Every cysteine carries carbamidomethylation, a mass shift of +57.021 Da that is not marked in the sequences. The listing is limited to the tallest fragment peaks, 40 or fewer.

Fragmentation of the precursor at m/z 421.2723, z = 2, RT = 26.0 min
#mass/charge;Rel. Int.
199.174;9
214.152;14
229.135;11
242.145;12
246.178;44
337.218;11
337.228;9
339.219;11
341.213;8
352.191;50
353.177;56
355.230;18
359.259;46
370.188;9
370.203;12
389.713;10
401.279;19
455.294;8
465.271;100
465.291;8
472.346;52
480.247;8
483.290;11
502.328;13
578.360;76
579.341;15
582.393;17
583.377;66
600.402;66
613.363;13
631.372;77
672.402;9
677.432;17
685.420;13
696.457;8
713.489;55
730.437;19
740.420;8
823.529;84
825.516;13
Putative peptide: QLQIIVK - secure
Elemental formula: C39H72N10O10 | Monoisotopic mass: 840.5433 Da | Mass error: -15.7 ppm | Explained intensity: 57% | Backbone bonds with an ion: 5 of 6 | Residues the ladder does not order: V6-K7
Assigned peaks: 578.360 = b5-H2O; 583.377 = y5-NH3; 600.402 = y5; 353.177 = b3-NH3; 713.489 = y6; 472.346 = y4; 352.191 = b3-H2O; 359.259 = y3; 246.178 = y2; 355.230 = LQI internal; 677.432 = b6-H2O; 579.341 = b5-NH3; 214.152 = a2; 242.145 = b2; 370.203 = b3; 483.290 = b4; 465.291 = b4-H2O; 455.294 = a4; 696.457 = y6-NH3

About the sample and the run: Digestion of the proteins employed trypsin.